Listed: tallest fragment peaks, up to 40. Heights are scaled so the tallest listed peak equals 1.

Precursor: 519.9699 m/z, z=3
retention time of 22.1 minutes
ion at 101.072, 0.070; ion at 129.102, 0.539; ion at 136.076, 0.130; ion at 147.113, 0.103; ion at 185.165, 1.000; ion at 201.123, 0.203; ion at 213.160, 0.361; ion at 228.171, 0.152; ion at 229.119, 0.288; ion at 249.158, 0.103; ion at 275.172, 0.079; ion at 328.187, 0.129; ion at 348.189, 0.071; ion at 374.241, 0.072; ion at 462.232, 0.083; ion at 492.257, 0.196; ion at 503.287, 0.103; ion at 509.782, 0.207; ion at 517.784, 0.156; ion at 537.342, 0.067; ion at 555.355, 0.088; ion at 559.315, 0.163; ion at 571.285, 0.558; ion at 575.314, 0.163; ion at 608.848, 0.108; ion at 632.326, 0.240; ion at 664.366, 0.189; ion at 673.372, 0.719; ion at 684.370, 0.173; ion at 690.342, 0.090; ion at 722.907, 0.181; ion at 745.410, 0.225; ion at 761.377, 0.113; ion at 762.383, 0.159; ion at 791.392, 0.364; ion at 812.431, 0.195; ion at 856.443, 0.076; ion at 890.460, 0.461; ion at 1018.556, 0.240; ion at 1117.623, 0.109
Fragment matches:
  129.102 y1-H2O
  147.113 y1
  185.165 a2
  201.123 internal VT
  213.160 b2
  228.171 internal VK
  229.119 internal VE
  328.187 internal VEV
  348.189 y3
  462.232 y4
  509.782 y9 2+
  559.315 y10 2+
  575.314 y5
  608.848 y11 2+
  664.366 y12-H2O 2+
  673.372 y12 2+
  690.342 y6
  722.907 y13 2+
  791.392 y7
  890.460 y8
  1018.556 y9
  1117.623 y10
Ranking:
1. LVEVVKVTDLNSNK | 99%
Elemental formula: C68H120N18O23
Precursor mass error: +6.7 ppm
Backbone bonds with an ion: 12 of 13
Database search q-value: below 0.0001
From protein: Acetolactate synthase small subunit (ilvN, Q6LZH7)
Position in protein: 69-82
Protein's organism: Methanococcus maripaludis
Likely interfering peptide: RLEGDLQIEEVGAK (3+), giving y3 275.172, y4 374.241, y5 503.287, b5 571.285, y6 632.326, b6 684.370, y7 745.410, b7 812.431

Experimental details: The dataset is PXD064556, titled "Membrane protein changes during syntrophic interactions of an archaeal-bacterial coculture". Species in the dataset: Nitratidesulfovibrio vulgaris str. Hildenborough and Methanococcus maripaludis S2. Peptides were generated by digestion with trypsin. Instrument used: Orbitrap Exploris 480. Fragmentation used: HCD.